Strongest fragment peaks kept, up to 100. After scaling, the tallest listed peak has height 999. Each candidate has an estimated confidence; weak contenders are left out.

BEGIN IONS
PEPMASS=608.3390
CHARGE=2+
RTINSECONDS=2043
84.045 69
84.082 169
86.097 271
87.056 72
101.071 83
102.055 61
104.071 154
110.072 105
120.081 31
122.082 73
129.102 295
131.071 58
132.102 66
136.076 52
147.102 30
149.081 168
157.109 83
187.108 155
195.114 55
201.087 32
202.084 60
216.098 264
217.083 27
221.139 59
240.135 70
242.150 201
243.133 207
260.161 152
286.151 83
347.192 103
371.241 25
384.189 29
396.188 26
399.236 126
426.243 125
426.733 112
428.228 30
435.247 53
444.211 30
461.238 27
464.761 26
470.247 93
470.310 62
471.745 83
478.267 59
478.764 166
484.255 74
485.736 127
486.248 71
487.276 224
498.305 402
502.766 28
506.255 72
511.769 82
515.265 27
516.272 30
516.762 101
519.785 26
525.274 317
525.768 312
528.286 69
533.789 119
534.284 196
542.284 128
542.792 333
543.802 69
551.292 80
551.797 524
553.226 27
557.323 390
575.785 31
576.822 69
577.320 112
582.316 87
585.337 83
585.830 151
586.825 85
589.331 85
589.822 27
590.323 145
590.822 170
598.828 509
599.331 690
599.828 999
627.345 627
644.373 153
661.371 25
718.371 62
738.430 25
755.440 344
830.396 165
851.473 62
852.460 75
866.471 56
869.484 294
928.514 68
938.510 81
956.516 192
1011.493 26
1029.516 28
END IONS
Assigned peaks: y1 = 132.102; y2 = 260.161; y3 = 347.192; y4 = 461.238; y5 = 589.331; y6 = 718.371; b2 = 286.151; b3 = 399.236; b4 = 498.305; b5 = 627.345; b6 = 755.440; b7 = 869.484; b7^2+ = 435.247; b8 = 956.516; b8^2+ = 478.764; b9^2+ = 542.792; y2-18 = 242.150; y2-17 = 243.133; y4-17 = 444.211; b7-18 = 851.473; b7-17 = 852.460; b7-18^2+ = 426.243; b7-17^2+ = 426.733; b8-18 = 938.510; b8-17^2+ = 470.247; b9-18^2+ = 533.789; b9-17^2+ = 534.284; a3 = 371.241; a4 = 470.310; precursor-18^2+ = 599.331; precursor-17^2+ = 599.828; NS internal = 202.084; SQ internal = 216.098; Imm-E-18 = 84.045; Imm-K-17 = 84.082; Imm-L/I = 86.097; Imm-N = 87.056; Imm-Q = 101.071; Imm-E = 102.055
Peptide matches:
1. RELVEKNSQL (confidence 99%)
PTMs: none; Calculated mass: 1214.6619 Da; Mass error: +1.3 ppm; Share of listed intensity explained: 53%; Backbone bonds with an ion: 8 of 9; Species: Homo sapiens

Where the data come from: Organism: Homo sapiens. Sample conditions: strain: HMy2.C1R transfected with HLA-B*40:02; material: B lymphoblastoid cells; extract: HLA class I-bound peptides (W6/32 immunoaffinity, acid elution). Data were acquired on peptides that had not been treated with a protease. Acquisition: HCD on Q Exactive.